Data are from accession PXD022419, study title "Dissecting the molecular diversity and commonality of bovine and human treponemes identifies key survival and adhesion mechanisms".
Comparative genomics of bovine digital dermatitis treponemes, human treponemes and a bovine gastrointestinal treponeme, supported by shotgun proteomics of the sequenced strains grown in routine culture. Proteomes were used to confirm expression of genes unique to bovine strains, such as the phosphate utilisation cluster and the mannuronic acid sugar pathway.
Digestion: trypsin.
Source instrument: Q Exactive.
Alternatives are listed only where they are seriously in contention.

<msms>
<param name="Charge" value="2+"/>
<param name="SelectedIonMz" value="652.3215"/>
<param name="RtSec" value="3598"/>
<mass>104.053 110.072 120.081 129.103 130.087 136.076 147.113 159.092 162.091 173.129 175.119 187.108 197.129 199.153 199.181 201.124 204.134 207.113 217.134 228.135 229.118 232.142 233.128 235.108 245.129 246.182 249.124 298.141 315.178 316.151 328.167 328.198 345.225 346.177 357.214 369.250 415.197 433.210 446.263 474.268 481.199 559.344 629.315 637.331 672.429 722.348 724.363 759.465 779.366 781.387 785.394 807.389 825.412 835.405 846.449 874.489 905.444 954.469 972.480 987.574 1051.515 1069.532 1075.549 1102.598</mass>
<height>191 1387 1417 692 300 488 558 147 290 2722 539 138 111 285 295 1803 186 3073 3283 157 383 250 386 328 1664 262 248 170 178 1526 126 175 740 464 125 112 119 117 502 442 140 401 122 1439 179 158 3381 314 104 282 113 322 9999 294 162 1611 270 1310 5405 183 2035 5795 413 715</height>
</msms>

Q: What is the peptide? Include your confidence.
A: SFPFTSYEIGR
Confidence: very high, 99%

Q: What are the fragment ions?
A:
120.081 immonium F
136.076 immonium Y
175.119 y1
207.113 a2
217.134 internal-FP-CO
232.142 y2
235.108 b2
245.129 internal-FP
249.124 internal-FT
328.167 internal-PFT-H2O
328.198 y3-NH3
345.225 y3
346.177 internal-PFT
433.210 internal-PFTS
474.268 y4
637.331 y5
724.363 y6
825.412 y7
954.469 y8-H2O
972.480 y8
1051.515 y9-H2O
1069.532 y9

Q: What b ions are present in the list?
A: b2.